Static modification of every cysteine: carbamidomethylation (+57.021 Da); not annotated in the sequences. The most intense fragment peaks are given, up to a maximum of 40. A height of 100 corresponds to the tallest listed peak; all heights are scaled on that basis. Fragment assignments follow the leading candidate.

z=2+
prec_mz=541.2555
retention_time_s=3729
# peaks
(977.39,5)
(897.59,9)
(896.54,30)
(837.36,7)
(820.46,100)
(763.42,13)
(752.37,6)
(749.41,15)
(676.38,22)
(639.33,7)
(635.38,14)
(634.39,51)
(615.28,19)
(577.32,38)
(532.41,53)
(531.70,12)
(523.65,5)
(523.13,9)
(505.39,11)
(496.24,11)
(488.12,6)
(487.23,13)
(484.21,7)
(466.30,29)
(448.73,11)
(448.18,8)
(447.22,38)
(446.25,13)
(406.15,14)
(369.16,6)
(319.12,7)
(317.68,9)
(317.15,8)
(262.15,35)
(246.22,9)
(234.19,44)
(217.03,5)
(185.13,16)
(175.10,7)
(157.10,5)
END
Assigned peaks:
175.10	y1
246.22	y2
317.15	y3
446.25	y4
577.32	y5
676.38	y6
763.42	y7
820.46	y8
484.21	y9²⁺
262.15	b2
319.12	b3
406.15	b4
505.39	b5
157.10	y1-H2O
487.23	b5-H2O
234.19	a2
532.41	prec-H2O²⁺
Peptide call: NFGSVMEAAR
Confidence: 99%
Other contenders: -
Calculated monoisotopic mass: 1080.5022 Da; Share of listed intensity explained: 55%; Protein's organism: Prymnesium parvum; Neutral mass: 1080.496 Da; Order not shown by the fragments: none

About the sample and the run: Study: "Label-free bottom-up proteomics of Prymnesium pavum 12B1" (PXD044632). The sample derives from Prymnesium parvum. Sample conditions: strain: 12B1; material: lyophilized cell pellet; extract: tryptic peptides (urea/SDS lysate). The sample was digested using trypsin. Precursors were fragmented using CID; instrument: Orbitrap Fusion. Fragment tolerance: 0.5 m/z.